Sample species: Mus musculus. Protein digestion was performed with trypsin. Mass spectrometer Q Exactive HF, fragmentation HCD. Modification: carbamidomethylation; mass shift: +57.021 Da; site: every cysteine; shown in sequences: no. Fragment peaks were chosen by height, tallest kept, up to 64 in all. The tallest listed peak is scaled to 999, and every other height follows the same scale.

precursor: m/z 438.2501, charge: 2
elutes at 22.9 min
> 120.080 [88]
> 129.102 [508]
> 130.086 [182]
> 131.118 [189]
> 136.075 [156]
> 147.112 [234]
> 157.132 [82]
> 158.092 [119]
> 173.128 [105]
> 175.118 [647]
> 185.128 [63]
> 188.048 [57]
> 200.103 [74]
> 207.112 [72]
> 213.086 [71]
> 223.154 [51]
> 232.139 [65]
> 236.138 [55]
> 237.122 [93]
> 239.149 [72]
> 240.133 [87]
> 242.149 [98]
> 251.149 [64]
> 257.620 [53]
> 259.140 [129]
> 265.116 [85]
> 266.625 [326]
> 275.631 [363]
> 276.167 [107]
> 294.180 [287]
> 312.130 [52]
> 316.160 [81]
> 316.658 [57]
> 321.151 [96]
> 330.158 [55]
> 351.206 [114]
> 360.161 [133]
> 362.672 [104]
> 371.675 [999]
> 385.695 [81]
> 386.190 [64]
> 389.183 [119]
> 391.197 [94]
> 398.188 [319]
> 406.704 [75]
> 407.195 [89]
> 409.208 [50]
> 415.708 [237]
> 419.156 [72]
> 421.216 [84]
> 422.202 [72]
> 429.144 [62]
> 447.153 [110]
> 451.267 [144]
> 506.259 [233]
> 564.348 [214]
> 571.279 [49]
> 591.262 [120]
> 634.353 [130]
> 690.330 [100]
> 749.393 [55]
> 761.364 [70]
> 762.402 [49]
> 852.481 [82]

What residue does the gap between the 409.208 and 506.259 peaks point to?
The gap is 97.051, which matches proline (P), residue mass 97.053.

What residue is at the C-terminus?
K, that is, lysine.

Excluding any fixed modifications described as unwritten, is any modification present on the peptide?
No, there is none to report.

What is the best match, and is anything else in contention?
LQKPDFK (prob. 0.99)

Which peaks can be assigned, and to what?
129.102 -> y1-H2O, 294.180 -> y2, 147.112 -> y1, 506.259 -> y4, 130.086 -> y1-NH3, 634.353 -> y5, 276.167 -> y2-H2O, 242.149 -> b2, 391.197 -> y3-H2O, 120.080 -> immonium F, 409.208 -> y3

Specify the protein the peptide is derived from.
Ribosome quality control complex subunit NEMF (Nemf, Q8CCP0), residues 41 to 47.

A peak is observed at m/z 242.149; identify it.
The peak at m/z 242.149 is the ion b2, which here means the first 2 residues (LQ), charge 1+.